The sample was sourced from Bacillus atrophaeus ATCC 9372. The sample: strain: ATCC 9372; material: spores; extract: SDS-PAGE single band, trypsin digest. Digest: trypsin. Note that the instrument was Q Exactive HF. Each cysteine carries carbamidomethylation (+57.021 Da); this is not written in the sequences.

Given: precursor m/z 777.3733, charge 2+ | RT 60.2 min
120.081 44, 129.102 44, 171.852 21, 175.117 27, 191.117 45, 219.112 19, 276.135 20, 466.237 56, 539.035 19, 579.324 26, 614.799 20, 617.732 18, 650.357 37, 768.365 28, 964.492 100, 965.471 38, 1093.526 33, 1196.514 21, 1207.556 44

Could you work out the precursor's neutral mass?
The expression (m/z − 1.00728) × 2 evaluates to 1552.732 Da.

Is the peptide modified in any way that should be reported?
No, none.

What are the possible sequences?
1. AFQNEGEQALYQR	99%

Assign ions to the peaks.
175.117	y1 +R
466.237	y3 +YQ
579.324	y4 +L
650.357	y5 +A
964.492	y8 +GEQ
1093.526	y9 +E
1207.556	y10 +N
219.112	b2 +AF
191.117	a2
768.365	parent-H2O^2
276.135	int(FQ)
120.081	immonium F

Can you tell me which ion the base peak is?
m/z 964.492 is assigned as y8, that is, the last 8 residues (GEQALYQR), charge 1+.